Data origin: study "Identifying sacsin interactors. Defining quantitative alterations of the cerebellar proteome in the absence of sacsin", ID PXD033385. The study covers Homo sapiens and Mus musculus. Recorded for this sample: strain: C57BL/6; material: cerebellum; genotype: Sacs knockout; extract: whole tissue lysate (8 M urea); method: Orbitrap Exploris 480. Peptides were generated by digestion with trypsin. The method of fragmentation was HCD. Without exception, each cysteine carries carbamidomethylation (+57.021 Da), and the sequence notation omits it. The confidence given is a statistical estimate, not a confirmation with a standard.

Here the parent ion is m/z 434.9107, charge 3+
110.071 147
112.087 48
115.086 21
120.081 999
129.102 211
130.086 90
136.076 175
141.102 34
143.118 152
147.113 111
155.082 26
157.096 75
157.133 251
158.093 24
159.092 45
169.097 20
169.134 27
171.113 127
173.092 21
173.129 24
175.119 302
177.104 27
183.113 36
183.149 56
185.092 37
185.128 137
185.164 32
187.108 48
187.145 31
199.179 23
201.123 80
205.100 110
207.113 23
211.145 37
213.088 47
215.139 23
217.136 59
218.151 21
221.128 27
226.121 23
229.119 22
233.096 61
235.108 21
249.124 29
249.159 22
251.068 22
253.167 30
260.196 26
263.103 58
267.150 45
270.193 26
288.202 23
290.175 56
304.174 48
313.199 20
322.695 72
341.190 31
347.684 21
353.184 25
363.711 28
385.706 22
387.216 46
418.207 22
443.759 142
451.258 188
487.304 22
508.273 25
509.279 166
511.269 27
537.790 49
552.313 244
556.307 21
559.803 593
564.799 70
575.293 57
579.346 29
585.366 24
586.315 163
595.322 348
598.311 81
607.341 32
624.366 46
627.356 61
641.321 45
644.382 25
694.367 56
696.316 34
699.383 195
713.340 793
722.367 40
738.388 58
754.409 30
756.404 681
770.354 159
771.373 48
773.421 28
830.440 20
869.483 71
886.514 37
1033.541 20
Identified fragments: 175.12: y1, 644.38: y5, 322.70: y5++, 773.42: y6, 387.22: y6++, 886.51: y7, 443.76: y7++, 509.28: y8++, 559.80: y9++, 595.32: y10++, 185.13: b2, 158.09: y1-NH3, 627.36: y5-NH3, 756.40: y6-NH3, 869.48: y7-NH3, 586.32: y10-H2O++, 157.13: a2, 112.09: R-NH3 immonium
Candidates:
#1 LATMLEALRER | almost certain
Formula: C55H99N17O17S
Precursor mass error: -1.8 ppm
Bond coverage: 7 of 10
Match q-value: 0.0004
Protein match: Caveolae-associated protein 3 (Cavin3, Q91VJ2)
Position in protein: 32-42